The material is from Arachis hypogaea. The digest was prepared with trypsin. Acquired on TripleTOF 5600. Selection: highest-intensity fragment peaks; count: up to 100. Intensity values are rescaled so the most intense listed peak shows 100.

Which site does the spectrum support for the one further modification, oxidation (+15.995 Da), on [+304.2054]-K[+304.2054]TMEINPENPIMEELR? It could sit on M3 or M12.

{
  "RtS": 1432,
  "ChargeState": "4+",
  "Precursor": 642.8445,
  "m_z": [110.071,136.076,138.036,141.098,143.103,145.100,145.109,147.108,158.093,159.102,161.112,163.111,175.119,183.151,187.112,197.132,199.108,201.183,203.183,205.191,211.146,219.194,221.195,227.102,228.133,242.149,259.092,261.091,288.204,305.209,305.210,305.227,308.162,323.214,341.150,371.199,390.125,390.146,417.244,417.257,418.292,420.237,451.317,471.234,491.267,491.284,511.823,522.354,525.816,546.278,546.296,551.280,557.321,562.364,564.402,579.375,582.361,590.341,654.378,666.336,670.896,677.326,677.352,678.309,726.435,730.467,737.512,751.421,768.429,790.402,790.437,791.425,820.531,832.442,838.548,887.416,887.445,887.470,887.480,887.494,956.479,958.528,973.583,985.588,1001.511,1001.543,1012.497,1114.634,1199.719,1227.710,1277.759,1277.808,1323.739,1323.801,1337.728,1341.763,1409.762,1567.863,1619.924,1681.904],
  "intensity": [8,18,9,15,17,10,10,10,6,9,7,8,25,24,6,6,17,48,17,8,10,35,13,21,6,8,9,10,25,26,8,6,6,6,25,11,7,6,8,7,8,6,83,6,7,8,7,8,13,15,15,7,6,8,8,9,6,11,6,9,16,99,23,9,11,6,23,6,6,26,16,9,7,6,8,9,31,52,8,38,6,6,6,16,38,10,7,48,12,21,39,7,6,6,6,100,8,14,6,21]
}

y5 at 677.326, y7 at 887.470 and b6 at 1341.763 will fit M3 but will not fit M12. The modification lies on M3, hence [+304.2054]-K[+304.2054]TM[+15.9949]EINPENPIMEELR.

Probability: 0.99
Identified fragments:
| m/z | ion |
|---|---|
| 158.093 | y1-17 |
| 175.119 | y1 |
| 288.204 | y2 |
| 305.210 | tag ion |
| 417.244 | y3 |
| 546.296 | y4 |
| 551.280 | PENPI internal |
| 677.326 | y5 |
| 737.512 | b1 |
| 790.402 | y6 |
| 832.442 | b9-18^2+ |
| 838.548 | b2 |
| 887.470 | y7 |
| 985.588 | b3 |
| 1001.511 | y8 |
| 1114.634 | b4 |
| 1199.719 | a5 |
| 1227.710 | b5 |
| 1277.759 | b6-64 |
| 1323.739 | b6-18 |
| 1341.763 | b6 |
| 1567.863 | b8 |
| 1681.904 | b9 |